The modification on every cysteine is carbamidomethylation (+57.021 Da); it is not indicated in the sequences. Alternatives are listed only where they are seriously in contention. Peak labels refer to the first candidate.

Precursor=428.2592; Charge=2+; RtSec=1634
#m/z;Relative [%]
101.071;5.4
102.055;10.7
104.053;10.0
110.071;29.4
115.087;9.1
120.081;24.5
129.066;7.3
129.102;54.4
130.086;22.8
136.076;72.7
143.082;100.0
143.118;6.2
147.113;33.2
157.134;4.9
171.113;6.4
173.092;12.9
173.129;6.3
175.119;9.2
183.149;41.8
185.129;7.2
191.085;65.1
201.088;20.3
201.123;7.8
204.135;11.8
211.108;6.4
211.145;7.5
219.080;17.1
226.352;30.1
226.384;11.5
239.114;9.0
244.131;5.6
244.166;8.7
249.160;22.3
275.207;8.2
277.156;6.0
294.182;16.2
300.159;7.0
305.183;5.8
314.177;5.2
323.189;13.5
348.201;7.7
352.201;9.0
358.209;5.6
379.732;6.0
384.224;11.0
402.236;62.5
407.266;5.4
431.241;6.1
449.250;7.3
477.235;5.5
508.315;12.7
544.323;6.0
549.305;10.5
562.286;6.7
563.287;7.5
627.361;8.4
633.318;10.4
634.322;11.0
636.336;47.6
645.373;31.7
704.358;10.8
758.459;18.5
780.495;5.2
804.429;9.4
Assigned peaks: immonium H at 110.071; immonium F at 120.081; y1-H2O at 129.102; y1-NH3 at 130.086; y1 at 147.113; b3-H2O at 294.182; y3 at 407.266; b4-H2O at 431.241; b4 at 449.250; y4 at 544.323
Top candidate: TLPHFIK
ID confidence: 70%
Neutral mass: 854.504 Da
Probable second peptide in the scan: YLAEVAAGDDKK (3+), giving y2 at 275.207; b2 at 277.156; b4 at 477.235; y5 at 562.286; y6 at 633.318; y7 at 704.358

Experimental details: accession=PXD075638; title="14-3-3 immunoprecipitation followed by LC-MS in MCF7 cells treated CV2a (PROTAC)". Sample: Homo sapiens. Sample details: strain: MCF7; material: cells; extract: pan-14-3-3 immunoprecipitation. The digestion used trypsin. Instrument: Orbitrap Exploris 480 (fragmentation by HCD).